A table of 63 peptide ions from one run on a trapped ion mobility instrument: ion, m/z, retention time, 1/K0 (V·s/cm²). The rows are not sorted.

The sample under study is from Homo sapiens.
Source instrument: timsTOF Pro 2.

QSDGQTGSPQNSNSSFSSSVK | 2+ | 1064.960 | 35.8 min | 1.172
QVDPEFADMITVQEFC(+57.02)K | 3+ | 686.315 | 86.9 min | 0.980
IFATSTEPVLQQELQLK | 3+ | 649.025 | 81.0 min | 0.969
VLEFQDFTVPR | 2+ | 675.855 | 78.7 min | 0.984
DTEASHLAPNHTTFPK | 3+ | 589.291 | 42.3 min | 0.936
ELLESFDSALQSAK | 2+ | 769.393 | 79.1 min | 1.045
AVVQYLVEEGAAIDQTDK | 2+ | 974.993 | 79.5 min | 1.181
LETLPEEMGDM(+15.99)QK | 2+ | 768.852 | 55.8 min | 1.052
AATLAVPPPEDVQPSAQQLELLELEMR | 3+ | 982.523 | 97.2 min | 1.102
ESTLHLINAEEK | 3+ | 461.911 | 47.4 min | 0.829
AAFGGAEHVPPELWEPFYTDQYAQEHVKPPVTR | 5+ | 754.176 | 80.5 min | 1.025
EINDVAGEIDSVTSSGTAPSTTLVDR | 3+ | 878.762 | 79.6 min | 0.995
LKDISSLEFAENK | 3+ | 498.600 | 57.6 min | 0.795
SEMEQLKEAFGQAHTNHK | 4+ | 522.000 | 49.2 min | 0.785
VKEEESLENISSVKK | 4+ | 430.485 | 39.0 min | 0.781
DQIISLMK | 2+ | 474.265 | 64.7 min | 0.854
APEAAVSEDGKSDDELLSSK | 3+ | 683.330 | 48.8 min | 0.936
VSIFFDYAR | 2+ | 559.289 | 74.9 min | 0.911
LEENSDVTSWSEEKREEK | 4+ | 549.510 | 40.3 min | 0.830
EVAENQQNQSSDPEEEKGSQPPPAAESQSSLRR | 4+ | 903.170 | 36.4 min | 1.048
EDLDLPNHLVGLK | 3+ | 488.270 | 70.3 min | 0.831
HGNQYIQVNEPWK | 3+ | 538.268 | 55.9 min | 0.859
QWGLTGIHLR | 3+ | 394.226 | 64.2 min | 0.788
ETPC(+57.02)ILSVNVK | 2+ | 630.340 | 63.0 min | 0.947
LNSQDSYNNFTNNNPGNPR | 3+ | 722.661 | 47.7 min | 0.924
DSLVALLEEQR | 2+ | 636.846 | 81.2 min | 0.998
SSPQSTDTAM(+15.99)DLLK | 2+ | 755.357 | 52.5 min | 1.068
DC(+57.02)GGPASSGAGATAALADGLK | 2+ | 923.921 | 63.9 min | 1.155
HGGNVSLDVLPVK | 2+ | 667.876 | 60.0 min | 0.974
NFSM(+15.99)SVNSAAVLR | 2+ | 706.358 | 57.0 min | 1.004
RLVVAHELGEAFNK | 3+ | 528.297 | 52.5 min | 0.866
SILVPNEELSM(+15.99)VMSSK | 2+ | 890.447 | 79.4 min | 1.149
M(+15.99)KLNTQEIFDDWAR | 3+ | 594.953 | 71.2 min | 0.841
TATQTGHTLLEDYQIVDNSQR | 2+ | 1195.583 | 64.3 min | 1.299
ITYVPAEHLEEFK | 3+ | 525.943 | 61.7 min | 0.892
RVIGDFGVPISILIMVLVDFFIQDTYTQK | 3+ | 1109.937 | 107.8 min | 1.155
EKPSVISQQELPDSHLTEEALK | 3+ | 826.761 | 62.0 min | 0.998
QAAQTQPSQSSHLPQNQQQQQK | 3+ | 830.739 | 26.7 min | 0.932
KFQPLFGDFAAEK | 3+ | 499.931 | 68.7 min | 0.827
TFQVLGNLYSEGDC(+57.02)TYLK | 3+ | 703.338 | 83.9 min | 0.958
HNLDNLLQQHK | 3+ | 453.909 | 39.0 min | 0.798
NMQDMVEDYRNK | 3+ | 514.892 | 48.9 min | 0.819
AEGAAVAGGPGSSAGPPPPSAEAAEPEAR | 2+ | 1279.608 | 51.9 min | 1.304
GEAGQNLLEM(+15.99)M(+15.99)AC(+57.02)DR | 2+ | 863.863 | 50.6 min | 1.082
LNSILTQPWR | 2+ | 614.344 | 69.2 min | 0.956
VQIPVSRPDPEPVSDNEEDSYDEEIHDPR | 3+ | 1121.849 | 61.6 min | 1.101
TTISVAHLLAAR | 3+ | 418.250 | 62.6 min | 0.810
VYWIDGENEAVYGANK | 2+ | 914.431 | 67.9 min | 1.177
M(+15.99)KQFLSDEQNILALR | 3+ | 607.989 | 70.5 min | 0.862
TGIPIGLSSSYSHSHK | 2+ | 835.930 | 46.6 min | 1.198
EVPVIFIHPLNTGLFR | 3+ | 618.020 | 92.3 min | 0.928
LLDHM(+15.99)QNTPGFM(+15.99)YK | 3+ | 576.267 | 49.7 min | 0.785
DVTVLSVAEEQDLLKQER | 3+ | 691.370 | 78.0 min | 0.955
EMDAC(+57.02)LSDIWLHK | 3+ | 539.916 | 74.4 min | 0.852
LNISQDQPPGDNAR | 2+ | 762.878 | 42.7 min | 1.013
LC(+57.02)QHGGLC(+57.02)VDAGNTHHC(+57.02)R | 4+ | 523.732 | 24.1 min | 0.809
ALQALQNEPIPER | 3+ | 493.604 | 58.2 min | 0.854
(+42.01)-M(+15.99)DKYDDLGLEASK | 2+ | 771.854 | 57.5 min | 1.058
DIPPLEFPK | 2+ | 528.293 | 75.3 min | 0.857
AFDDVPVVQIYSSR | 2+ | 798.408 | 78.1 min | 1.100
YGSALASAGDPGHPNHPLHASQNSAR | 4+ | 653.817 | 34.0 min | 0.998
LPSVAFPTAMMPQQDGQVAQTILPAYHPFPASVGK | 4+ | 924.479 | 97.5 min | 1.092
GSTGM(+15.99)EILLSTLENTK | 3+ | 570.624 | 77.7 min | 0.866